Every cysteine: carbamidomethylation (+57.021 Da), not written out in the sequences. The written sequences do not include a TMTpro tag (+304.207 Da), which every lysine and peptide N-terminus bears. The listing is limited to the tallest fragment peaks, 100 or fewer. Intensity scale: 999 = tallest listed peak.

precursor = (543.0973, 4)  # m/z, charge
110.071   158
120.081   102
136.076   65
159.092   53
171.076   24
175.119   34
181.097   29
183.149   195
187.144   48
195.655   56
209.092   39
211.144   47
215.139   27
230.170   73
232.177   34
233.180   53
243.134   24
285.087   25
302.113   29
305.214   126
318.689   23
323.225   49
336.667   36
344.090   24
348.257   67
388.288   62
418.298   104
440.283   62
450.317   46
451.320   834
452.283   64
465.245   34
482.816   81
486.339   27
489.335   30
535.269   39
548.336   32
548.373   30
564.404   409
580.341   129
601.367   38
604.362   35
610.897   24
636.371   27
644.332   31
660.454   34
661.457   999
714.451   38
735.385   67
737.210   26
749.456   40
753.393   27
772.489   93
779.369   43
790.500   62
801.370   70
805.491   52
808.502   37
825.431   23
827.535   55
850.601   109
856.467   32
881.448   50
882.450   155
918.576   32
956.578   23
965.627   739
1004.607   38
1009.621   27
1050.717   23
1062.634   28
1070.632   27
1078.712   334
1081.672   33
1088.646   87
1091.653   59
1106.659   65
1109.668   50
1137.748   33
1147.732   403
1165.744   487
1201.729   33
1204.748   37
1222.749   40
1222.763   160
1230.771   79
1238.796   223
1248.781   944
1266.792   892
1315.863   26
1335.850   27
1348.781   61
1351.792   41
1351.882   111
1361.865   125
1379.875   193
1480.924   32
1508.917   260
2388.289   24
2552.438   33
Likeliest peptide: IKDLSTIEPLK, 0.65 or LKDISTLEPLK, 0.35
Identified fragments under the best match:
661.457 y3
1248.781 b6-H2O
1266.792 b6
451.320 y1
965.627 b3
1165.744 b5
564.404 y2
1147.732 b5-H2O
1078.712 b4
1508.917 b8
1238.796 a6
183.149 PL-CO internal
1379.875 b7
305.214 tag ion
1361.865 b7-H2O
1351.882 a7
850.601 b2
418.298 b1
772.489 y4-H2O
790.500 y4
1091.653 y7
187.144 TI-CO internal
211.144 PL internal
1204.748 y8
1137.748 a5
1480.924 a8
548.336 KD internal
215.139 TI internal
243.134 IE internal
1050.717 a4
Apparently also in the isolation window: DDHELIDVLVR (3+, m/z 543.30): y1 175.119, y4 486.339, b2 535.269, y5 601.367, y6 714.451, b4 801.370, y7 827.535, y8 956.578

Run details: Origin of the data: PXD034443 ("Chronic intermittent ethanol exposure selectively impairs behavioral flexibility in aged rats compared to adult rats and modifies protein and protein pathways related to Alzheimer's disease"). Sampled organism(s): Rattus norvegicus. Conditions of this sample: material: hippocampus; time: aged (70 weeks old at start); tmt mix: ethanol gavage and water gavage rats; fraction: 14. Protein digestion was performed with trypsin. Instrument used: Q Exactive HF.